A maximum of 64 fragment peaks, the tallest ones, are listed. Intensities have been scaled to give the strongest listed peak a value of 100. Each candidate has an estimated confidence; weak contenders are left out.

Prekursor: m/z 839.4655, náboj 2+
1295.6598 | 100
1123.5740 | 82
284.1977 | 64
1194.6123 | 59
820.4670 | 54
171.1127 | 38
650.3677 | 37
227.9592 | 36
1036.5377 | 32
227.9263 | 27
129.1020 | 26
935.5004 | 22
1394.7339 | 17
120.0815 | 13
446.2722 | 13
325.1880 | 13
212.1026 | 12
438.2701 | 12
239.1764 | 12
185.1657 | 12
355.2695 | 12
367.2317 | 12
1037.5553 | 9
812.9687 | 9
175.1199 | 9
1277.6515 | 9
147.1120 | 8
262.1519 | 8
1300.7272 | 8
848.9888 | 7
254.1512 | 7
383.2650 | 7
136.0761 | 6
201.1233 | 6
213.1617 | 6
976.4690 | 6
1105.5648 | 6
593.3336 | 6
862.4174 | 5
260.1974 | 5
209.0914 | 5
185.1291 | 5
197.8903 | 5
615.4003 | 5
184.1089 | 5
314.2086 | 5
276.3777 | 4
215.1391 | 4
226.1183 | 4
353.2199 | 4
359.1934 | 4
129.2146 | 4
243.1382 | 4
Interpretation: VALVTASTDGIGFAISR - very high
PTMs: none; Theoretical neutral mass: 1676.9097 Da; Mass error: +4.0 ppm; Measured neutral mass: 1676.916 Da; Residues the ladder does not order: V1-A2, G10-I11, A14-I15
Ions assigned: 120.0815: immonium F, 171.1127: b2, 175.1199: y1, 185.1291: int(AL), 185.1657: int(LV-CO), 201.1233: int(VT), 213.1617: int(LV), 262.1519: y2, 284.1977: b3, 314.2086: int(LVT), 355.2695: a4, 359.1934: int(VTAS), 383.2650: b4, 446.2722: y4, 593.3336: y5, 650.3677: y6, 820.4670: y8, 935.5004: y9, 1036.5377: y10, 1105.5648: y11-H2O, 1123.5740: y11, 1194.6123: y12, 1277.6515: y13-H2O, 1295.6598: y13, 1394.7339: y14

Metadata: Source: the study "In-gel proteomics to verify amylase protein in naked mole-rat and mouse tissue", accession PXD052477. The study's record names Mus musculus and Heterocephalus glaber. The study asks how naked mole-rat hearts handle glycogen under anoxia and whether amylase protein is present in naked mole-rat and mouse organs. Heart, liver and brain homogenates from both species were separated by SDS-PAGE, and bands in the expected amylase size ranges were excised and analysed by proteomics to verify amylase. The sample: extract: in-gel tryptic digest. For digestion, trypsin was used. Spectra were recorded on Orbitrap Exploris 480 using HCD fragmentation.